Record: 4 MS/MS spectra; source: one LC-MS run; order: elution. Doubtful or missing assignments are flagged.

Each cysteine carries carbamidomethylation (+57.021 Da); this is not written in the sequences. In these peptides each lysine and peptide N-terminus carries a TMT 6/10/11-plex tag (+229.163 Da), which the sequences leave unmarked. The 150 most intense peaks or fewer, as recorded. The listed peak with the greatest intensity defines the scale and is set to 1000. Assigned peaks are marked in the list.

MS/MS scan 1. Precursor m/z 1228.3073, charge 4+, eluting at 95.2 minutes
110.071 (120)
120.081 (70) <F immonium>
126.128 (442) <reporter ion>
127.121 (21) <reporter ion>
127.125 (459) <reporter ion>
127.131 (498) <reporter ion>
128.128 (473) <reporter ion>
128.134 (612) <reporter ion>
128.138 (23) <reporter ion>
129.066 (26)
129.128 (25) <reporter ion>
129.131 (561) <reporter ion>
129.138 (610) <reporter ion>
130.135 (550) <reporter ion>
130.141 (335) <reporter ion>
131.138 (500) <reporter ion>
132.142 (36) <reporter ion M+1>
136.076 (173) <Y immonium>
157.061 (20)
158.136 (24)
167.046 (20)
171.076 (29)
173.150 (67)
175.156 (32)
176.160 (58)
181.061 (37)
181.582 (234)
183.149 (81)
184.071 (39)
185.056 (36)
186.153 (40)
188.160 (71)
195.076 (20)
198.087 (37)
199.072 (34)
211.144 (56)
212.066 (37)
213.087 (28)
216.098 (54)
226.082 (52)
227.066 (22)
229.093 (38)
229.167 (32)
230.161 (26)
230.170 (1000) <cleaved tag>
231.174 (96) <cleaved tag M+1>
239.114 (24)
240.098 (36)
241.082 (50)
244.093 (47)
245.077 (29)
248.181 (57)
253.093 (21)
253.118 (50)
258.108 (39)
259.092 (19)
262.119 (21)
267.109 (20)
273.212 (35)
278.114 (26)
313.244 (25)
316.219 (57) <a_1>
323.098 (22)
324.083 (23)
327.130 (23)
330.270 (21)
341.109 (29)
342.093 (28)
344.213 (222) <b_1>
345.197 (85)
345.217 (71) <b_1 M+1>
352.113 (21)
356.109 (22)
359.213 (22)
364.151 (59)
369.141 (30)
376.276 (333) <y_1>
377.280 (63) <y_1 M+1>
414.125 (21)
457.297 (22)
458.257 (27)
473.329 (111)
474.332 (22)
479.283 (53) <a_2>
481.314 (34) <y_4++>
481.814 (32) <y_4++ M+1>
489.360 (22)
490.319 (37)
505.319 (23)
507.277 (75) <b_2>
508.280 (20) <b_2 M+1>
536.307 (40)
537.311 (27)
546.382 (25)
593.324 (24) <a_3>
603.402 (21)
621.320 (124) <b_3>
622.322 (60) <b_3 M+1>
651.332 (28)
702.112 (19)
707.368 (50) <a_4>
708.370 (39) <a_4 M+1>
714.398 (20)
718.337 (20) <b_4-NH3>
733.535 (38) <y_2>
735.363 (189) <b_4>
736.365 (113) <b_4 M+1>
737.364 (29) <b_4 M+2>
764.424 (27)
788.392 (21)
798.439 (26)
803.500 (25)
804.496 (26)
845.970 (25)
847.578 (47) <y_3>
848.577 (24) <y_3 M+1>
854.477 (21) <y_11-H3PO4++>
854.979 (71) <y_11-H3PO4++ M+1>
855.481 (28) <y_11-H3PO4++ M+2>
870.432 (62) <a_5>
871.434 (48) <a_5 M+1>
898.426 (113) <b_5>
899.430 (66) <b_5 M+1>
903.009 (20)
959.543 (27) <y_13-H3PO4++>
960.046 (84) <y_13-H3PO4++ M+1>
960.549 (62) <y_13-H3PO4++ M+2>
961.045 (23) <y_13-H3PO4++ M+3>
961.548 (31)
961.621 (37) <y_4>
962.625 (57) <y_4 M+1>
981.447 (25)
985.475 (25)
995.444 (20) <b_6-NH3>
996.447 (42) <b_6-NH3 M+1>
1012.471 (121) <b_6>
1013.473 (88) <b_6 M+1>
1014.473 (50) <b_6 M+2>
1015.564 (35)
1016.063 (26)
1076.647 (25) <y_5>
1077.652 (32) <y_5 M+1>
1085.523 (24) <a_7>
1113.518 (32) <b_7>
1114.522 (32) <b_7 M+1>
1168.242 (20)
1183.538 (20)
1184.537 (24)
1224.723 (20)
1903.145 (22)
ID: NYNNYNTSQQEEDDNSFNENDEPLIS[Phospho]SSQFDNNKK at M+1 - 0.40; alternatively NYNNYNTSQQEEDDNSFNENDEPLISSS[Phospho]QFDNNKK at M+1 - 0.25; alternatively NYNNYNTSQQEEDDNSFNENDEPLISS[Phospho]SQFDNNKK at M+1 - 0.25
Localization is not certain.

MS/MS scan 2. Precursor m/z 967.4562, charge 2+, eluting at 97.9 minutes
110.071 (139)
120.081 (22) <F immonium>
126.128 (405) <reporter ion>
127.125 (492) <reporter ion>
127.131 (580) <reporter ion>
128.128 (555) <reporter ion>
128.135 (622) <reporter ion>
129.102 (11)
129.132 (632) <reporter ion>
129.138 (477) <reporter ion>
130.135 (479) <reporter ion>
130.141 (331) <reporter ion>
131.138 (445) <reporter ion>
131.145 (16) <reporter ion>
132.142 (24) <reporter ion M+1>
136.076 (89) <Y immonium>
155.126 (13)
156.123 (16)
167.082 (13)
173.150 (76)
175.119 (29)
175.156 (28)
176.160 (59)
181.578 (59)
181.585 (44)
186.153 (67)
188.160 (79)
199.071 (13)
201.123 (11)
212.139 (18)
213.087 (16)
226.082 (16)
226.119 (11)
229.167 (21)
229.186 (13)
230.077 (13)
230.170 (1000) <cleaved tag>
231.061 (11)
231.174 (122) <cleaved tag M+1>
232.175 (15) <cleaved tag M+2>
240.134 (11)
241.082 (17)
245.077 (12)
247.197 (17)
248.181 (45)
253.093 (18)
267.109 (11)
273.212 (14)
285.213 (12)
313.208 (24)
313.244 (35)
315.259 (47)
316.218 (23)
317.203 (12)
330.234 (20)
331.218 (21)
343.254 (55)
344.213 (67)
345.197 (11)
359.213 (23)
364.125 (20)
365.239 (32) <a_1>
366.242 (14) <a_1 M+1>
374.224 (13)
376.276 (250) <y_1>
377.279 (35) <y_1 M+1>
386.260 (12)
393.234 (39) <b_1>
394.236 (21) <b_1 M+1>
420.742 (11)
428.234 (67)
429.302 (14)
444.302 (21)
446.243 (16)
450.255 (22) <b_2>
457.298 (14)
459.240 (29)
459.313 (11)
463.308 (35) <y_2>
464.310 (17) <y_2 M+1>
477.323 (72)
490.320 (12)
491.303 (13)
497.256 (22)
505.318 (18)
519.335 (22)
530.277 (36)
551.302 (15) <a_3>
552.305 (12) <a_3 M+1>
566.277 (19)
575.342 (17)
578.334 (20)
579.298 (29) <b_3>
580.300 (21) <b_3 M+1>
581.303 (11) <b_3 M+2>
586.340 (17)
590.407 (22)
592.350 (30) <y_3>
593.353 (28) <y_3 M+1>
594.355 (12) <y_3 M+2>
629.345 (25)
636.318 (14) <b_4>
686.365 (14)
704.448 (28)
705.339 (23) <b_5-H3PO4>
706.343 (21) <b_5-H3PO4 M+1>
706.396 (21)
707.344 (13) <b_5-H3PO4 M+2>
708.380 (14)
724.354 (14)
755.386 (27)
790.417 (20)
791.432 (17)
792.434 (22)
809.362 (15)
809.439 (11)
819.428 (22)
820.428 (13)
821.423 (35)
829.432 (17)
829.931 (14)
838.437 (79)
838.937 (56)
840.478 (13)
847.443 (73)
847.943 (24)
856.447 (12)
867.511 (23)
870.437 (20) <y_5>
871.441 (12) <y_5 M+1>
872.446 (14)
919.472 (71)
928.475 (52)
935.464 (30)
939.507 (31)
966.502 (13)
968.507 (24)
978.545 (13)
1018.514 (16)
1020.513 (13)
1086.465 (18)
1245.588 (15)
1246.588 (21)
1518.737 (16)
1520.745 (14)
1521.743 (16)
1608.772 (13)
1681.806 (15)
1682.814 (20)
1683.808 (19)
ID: YGEGS[Phospho]IFYDESK at M+1 - 0.90

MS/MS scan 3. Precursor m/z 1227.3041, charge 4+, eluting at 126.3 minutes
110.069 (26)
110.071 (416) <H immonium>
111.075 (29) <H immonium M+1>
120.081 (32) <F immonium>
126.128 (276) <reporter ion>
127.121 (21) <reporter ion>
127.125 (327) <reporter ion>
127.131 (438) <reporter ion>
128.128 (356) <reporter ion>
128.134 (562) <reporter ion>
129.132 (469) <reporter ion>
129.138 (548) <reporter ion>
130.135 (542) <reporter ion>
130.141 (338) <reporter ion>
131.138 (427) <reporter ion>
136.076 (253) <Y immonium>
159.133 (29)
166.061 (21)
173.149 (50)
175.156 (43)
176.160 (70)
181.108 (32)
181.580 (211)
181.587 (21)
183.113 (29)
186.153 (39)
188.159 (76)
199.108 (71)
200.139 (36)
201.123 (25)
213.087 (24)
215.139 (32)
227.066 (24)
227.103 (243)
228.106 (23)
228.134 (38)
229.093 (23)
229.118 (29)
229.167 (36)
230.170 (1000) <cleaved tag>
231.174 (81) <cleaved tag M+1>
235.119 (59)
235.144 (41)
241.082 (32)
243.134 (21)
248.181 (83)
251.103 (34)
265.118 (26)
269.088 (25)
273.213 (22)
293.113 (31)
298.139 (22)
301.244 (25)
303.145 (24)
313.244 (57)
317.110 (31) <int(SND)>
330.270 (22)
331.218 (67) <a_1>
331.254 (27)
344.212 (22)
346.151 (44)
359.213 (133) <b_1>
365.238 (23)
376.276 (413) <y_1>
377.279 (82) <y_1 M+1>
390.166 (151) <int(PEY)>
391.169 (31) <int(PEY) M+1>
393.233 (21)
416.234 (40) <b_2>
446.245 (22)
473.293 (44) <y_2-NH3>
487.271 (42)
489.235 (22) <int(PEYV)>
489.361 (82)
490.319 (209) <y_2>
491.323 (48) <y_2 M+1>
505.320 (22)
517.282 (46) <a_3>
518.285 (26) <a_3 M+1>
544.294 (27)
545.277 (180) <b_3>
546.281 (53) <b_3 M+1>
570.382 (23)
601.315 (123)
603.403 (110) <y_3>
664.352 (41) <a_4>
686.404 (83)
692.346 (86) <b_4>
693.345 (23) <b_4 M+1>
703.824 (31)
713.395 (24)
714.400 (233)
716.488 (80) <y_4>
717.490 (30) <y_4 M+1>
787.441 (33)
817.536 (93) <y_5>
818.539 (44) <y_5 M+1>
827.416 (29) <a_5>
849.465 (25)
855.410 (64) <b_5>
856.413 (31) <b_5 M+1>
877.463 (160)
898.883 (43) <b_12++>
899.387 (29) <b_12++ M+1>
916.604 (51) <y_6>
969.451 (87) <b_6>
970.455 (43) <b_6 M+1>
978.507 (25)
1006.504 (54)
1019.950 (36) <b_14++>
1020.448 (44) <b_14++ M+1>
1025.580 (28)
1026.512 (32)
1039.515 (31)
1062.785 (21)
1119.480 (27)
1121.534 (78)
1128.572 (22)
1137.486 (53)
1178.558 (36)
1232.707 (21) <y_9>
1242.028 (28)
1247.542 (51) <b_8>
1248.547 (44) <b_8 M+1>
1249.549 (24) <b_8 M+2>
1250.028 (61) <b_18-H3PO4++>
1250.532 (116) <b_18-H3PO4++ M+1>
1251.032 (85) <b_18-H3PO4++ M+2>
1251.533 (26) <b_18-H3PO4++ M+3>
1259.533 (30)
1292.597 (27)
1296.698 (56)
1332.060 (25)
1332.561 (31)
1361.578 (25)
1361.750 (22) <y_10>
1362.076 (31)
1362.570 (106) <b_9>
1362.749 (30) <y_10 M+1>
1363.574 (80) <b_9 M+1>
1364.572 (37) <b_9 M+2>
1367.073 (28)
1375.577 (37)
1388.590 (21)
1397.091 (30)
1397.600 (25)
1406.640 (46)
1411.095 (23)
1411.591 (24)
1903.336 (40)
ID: EGEFYNYDDYRDLEES[Phospho]FDYSAHPEYVESNDVTLINK at M+2 - 0.65; alternatively EGEFYNYDDYRDLEESFDYSAHPEYVES[Phospho]NDVTLINK at M+2 - 0.10; alternatively EGEFYNYDDYRDLEESFDYS[Phospho]AHPEYVESNDVTLINK at M+2 - 0.05
Localization is not certain.

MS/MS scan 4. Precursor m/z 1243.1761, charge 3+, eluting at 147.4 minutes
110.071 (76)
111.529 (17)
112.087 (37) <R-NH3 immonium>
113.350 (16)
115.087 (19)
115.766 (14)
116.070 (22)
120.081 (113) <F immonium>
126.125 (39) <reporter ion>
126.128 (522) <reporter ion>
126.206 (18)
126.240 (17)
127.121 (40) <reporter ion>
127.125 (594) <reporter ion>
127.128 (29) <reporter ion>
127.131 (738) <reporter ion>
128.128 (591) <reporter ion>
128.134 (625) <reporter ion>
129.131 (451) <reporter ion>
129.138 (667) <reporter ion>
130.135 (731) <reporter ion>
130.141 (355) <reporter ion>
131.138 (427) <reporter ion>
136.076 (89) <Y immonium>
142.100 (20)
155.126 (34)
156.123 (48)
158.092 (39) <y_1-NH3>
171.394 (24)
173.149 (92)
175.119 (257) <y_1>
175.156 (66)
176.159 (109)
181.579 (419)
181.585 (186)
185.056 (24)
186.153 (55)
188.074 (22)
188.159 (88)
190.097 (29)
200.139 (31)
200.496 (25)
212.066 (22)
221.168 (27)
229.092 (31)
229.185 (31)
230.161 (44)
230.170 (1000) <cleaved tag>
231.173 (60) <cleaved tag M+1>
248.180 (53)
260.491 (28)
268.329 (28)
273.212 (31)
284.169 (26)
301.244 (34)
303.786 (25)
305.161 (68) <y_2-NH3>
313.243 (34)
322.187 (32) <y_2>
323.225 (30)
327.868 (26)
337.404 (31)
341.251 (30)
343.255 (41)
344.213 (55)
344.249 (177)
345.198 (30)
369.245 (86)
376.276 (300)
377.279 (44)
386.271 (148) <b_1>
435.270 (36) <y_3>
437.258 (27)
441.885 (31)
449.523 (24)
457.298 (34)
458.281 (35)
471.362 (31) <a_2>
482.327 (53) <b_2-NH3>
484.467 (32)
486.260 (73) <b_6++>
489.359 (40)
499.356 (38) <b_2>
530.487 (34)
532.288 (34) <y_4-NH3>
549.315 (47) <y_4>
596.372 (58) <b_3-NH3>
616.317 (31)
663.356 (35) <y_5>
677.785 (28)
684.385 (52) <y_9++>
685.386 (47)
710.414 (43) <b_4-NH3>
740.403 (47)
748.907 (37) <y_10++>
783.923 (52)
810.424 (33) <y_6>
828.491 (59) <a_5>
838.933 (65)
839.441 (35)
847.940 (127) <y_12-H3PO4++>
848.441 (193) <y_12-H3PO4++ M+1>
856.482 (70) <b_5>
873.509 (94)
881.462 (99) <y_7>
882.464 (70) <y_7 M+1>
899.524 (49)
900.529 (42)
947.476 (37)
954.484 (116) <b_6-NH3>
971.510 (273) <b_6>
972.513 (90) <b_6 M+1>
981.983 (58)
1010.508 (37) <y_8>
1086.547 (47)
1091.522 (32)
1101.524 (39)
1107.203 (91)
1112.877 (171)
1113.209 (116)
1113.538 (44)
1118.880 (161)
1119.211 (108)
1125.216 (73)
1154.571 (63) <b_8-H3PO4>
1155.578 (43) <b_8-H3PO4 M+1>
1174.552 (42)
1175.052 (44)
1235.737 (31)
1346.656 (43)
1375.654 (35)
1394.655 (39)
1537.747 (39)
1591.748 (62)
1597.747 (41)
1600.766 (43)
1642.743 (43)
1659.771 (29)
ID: RINNEDNS[Phospho]GY[Phospho]S[Phospho]TDES[Phospho]EKEAFNNLFR - 0.35; alternatively RINNEDNS[Phospho]GY[Phospho]ST[Phospho]DES[Phospho]EKEAFNNLFR - 0.25; alternatively RINNEDNS[Phospho]GYS[Phospho]T[Phospho]DES[Phospho]EKEAFNNLFR - 0.20; alternatively RINNEDNSGY[Phospho]S[Phospho]T[Phospho]DES[Phospho]EKEAFNNLFR - 0.10
Localization is not certain.

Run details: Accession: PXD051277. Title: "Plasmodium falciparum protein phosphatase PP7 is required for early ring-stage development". The sample material stems from Plasmodium falciparum 3D7. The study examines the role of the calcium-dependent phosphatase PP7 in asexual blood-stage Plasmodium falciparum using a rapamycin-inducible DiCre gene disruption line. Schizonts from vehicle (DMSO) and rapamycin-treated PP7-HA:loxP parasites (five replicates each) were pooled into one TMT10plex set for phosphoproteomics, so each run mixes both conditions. The sample: strain: 3D7 DiCre PP7-HA:loxP; material: schizonts (saponin-lysed parasite pellet); medium: RPMI 1640 with Albumax II in human erythrocytes; extract: SMOAC phosphopeptide enrichment, basic reversed-phase fractionation; tmt channels: vehicle (DMSO) vs rapamycin-induced PP7 disruption, 5 each; fraction: fraction 4. enzyme=trypsin. Fragmentation by HCD; spectra measured on Orbitrap Eclipse.